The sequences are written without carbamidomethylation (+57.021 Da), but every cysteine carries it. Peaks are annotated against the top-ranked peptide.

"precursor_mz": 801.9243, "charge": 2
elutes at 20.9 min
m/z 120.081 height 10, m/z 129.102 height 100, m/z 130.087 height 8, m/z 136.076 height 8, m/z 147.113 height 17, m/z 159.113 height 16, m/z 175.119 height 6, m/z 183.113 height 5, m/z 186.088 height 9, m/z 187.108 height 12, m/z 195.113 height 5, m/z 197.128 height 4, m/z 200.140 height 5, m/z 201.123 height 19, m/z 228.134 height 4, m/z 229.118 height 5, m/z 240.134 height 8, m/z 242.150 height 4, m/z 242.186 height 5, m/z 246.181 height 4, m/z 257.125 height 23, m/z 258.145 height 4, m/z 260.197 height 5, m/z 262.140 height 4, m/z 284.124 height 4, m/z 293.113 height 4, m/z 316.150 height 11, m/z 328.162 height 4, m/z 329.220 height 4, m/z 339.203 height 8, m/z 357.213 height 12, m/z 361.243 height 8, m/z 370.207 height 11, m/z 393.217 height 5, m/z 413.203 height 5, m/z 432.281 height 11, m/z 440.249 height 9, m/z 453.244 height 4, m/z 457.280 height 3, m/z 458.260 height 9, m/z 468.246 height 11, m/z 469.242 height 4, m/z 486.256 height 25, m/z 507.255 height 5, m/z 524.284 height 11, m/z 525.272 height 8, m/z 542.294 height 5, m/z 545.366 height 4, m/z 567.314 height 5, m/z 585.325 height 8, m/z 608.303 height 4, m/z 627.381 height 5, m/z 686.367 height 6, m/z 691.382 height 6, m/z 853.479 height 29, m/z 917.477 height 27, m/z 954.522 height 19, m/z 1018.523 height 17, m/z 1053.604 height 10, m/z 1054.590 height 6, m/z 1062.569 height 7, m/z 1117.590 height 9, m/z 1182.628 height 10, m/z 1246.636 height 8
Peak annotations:
  147.113 y1
  246.181 y2
  393.217 y3
  691.382 y6
  917.477 y8
  1018.523 y9
  1117.590 y10
  1246.636 y11
  229.118 b2
  357.213 b3
  486.256 b4
  585.325 b5
  686.367 b6
  129.102 y1-18
  130.087 y1-17
  457.280 y4-64
  627.381 y6-64
  853.479 y8-64
  954.522 y9-64
  339.203 b3-18
  468.246 b4-18
  567.314 b5-18
  201.123 a2
  329.220 a3
  458.260 a4
  284.124 internal PEG
Top candidate: DLKEVTPEGLQM(+15.99)VK
Confidence: 99%
Chemical formula: C69H119N17O24S; Error: +0.4 ppm; Explained intensity: 57%; Cleavages seen: 9 of 13; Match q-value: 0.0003; Source protein: Bifunctional phosphoribosylaminoimidazole carboxylase/phosphoribosylaminoimidazole succinocarboxamide synthetase (PAICS, P22234); Position in protein: 233-246; Protein's organism: Homo sapiens; Neutral mass: 1601.834 Da; Order not shown by the fragments: D1-L2, P7-E8, G9-Q11
Apparently also in the isolation window: SVEVQGETETIIATK, 2+, precursor 802.92. Ions: b2 187.108, b3 316.150, y4 432.281, y5 545.366, y10 1062.569

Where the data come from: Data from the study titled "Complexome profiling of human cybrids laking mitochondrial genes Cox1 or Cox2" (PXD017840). Species of origin: Homo sapiens. Sample details: run type: fraction series; strain: 143B osteosarcoma-derived cybrid; genotype: lacking mitochondrial MT-CO1 (Cox1); extract: blue-native gel slice, in-gel tryptic digest; fraction: 30. Digest: trypsin. The measurements used Q Exactive as the mass spectrometer and HCD for fragmentation.